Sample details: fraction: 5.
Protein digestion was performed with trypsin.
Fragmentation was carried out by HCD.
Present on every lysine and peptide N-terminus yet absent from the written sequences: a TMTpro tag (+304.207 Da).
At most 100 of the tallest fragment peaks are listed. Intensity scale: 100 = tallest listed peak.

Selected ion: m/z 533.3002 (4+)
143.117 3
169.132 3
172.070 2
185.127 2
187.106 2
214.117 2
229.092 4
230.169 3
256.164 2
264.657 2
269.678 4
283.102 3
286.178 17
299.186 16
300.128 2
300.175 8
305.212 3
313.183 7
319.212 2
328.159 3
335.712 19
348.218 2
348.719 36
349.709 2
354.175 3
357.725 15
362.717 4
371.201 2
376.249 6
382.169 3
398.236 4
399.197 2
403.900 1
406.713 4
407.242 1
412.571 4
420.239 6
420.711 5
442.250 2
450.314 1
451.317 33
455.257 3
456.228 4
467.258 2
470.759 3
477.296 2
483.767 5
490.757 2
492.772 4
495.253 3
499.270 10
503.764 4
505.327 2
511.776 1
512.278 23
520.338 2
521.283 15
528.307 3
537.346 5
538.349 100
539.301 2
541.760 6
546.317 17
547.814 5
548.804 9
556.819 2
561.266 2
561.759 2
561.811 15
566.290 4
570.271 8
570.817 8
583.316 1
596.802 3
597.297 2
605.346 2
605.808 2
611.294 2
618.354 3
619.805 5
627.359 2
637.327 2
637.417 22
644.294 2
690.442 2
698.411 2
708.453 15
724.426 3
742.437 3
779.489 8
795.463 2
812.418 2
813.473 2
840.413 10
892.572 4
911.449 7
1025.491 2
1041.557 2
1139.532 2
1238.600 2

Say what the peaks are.
451.317 is y1, 538.349 is y2, 269.678 is y2^2, 637.417 is y3, 319.212 is y3^2, 708.453 is y4, 779.489 is y5, 892.572 is y6, 376.249 is b1, 477.296 is b2, 644.294 is b3, 840.413 is b5, 911.449 is b6, 1025.491 is b7, 1139.532 is b9, 1238.600 is b10, 520.338 is y2-18, 690.442 is y4-18, 546.317 is b3-98, 742.437 is b5-98, 813.473 is b6-98, 1041.557 is b9-98, 812.418 is a5, 214.117 is GGV internal, 229.092 is NGG internal, 256.164 is LAA internal, 300.128 is ANGG internal, 328.159 is NGGV internal, 305.212 is cleaved tag

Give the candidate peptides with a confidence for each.
ATS[+79.9663]PVANGGVLAAVSK (98%)